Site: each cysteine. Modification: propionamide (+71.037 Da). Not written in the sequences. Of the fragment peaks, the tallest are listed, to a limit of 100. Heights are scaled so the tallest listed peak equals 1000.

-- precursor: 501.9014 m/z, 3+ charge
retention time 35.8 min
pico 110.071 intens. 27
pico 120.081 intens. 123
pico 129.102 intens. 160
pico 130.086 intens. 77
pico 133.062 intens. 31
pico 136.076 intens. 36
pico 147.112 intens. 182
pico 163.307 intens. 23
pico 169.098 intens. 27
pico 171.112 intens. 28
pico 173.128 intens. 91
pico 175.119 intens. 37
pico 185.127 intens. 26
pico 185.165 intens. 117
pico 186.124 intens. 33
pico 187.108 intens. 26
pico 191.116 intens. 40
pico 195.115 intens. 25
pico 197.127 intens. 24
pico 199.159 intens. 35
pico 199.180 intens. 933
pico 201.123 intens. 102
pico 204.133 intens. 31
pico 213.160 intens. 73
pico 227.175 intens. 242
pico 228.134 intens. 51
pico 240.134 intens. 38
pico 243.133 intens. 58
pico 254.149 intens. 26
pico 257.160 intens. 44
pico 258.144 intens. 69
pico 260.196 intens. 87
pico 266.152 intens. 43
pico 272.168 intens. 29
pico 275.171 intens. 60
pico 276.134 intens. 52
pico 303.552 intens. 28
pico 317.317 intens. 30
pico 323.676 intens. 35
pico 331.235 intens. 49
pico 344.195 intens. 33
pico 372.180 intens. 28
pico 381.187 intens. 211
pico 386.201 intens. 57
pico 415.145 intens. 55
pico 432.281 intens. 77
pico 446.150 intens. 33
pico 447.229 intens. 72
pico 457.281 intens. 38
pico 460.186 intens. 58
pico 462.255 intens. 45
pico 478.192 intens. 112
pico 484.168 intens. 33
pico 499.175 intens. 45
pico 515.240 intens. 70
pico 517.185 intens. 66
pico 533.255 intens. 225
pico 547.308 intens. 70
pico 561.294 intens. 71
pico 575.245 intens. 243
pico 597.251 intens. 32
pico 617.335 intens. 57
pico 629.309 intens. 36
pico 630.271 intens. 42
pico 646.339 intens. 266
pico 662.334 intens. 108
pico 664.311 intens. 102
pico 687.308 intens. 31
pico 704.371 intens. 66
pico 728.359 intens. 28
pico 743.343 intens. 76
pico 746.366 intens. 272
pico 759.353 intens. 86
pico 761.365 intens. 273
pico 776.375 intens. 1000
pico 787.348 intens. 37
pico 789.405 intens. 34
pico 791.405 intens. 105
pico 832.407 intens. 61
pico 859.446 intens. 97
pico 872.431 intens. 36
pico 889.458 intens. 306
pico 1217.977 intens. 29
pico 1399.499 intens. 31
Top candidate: FQSDPPAPSDDSIK
Reliability: 0.99
Modifications: none
Share of listed intensity explained: 24%
Cleavages seen: 9 of 13
Precursor neutral mass: 1502.682 Da
Fragment assignments: {"147.112": "y1", "260.196": "y2", "462.255": "y4", "664.311": "y6", "761.365": "y7", "381.187": "y7++", "832.407": "y8", "276.134": "b2", "478.192": "b4", "575.245": "b5", "129.102": "y1-H2O", "130.086": "y1-NH3", "372.180": "y7-H2O++", "460.186": "b4-H2O", "266.152": "internal PPA", "415.145": "internal PSDD", "120.081": "immonium F"}
Probable second peptide in the scan: KQSLSSDIIEEQK/3 at m/z 502.27, with b2 257.160, y2 275.171, y4 533.255, y5 646.339, b7 746.366, b8 859.446

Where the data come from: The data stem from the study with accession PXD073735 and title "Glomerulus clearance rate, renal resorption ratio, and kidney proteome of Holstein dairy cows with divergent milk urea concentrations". Sample source (organism): Bos taurus. Experimental condition: strain: German Holstein; material: kidney cortex and medulla; medium: total mixed ration, 15% crude protein. Peptides were generated by digestion with trypsin. The mass spectrometer used for acquisition was Q Exactive HF.